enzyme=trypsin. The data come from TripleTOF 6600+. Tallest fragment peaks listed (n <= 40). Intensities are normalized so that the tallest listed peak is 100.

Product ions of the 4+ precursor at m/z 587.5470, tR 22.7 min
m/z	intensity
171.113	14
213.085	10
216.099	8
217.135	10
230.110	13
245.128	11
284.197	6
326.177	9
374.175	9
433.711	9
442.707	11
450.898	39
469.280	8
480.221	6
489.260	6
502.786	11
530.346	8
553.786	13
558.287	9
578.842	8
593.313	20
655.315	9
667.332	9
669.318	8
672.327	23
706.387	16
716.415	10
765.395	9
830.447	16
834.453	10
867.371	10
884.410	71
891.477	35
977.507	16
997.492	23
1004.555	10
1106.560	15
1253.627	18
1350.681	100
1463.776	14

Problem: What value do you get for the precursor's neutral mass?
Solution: It comes to 2346.159 Da, via (m/z − 1.00728) × 4.

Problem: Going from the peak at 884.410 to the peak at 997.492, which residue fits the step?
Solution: The gap comes to 113.082. The residue that fits is leucine or isoleucine (L/I), residue mass 113.084.

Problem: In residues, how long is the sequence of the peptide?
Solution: Its length is 20 residues.

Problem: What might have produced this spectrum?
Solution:
#1 NTKVDNPDIPFEFNADNLKR (prob. 0.99)

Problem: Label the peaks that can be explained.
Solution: y4 530.346 | y6 716.415 | y7 830.447 | y8 977.507 | y8^2 489.260 | y9 1106.560 | y9^2 553.786 | y10 1253.627 | y11 1350.681 | y11^3 450.898 | y12 1463.776 | b2 216.099 | b5 558.287 | b6 672.327 | b8 884.410 | b8^2 442.707 | b9 997.492 | y11-17^2 667.332 | b3-18 326.177 | b6-17 655.315 | b8-17 867.371 | b8-18^2 433.711 | int(PD) 213.085 | int(PF-28) 217.135 | int(PF) 245.128
Looks chimeric with: VAIGQIIM[Oxidation]SAR, 2+, precursor 587.83. Ions: b2 171.113 | b3 284.197 | b5 469.280 | y4 480.221 | y6 706.387 | y7 834.453 | y8 891.477 | y9 1004.555